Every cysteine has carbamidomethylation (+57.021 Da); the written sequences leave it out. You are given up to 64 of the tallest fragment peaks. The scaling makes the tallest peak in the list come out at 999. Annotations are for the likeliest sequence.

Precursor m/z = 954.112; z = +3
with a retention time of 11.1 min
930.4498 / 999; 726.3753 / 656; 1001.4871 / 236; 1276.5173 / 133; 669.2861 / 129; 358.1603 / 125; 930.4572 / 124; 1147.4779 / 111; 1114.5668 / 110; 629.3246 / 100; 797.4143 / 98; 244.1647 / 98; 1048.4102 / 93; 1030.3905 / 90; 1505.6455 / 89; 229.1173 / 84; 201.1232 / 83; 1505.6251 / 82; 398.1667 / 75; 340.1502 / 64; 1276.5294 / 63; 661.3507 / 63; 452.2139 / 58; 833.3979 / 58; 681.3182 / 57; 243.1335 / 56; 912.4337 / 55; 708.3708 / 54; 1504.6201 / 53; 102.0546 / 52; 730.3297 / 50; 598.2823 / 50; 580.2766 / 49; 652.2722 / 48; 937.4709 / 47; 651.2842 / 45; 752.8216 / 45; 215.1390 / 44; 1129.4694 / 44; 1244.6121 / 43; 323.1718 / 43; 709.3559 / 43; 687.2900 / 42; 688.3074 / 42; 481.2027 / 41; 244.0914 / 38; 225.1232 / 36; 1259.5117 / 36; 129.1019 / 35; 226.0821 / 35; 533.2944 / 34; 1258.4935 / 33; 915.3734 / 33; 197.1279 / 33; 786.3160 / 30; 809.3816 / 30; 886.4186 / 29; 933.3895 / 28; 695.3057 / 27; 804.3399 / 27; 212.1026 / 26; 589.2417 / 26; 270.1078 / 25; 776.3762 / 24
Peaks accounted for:
102.0546: a1
129.1019: y1-H2O
201.1232: internal VE-CO
215.1390: internal EI-CO
225.1232: internal EI-H2O
226.0821: b2-H2O
229.1173: internal VE
243.1335: internal EI
244.0914: b2
244.1647: y2
270.1078: internal PGD
340.1502: internal EID-H2O
358.1603: internal EID
398.1667: internal PGDQ
533.2944: y5
661.3507: y6
695.3057: b12(2+)
752.8216: b13(2+)
776.3762: y7
786.3160: b7-H2O
804.3399: b7
833.3979: y8
912.4337: y9-H2O
915.3734: b8-H2O
930.4498: y9
933.3895: b8
1001.4871: y10
1030.3905: b9-H2O
1048.4102: b9
1114.5668: y11
1129.4694: b10-H2O
1147.4779: b10
1258.4935: b11-H2O
1259.5117: b11-NH3
1276.5173: b11
1504.6201: b13
1505.6251: b13+i
Top hit: ENSESKEEDVEIDIELAPGDQTSTPK [99%]
Mods: none
Chemical formula: C118H190N30O52
Explained intensity: 61%
Bonds covered: 16 of 25
Precursor neutral mass: 2859.314 Da
Order taken from the database: E1-N2, S3-E7, I14-E15, T22-T24, P25-K26

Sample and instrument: Proteins were proteolysed with trypsin. Tandem mass spectra were obtained on Orbitrap Fusion Lumos.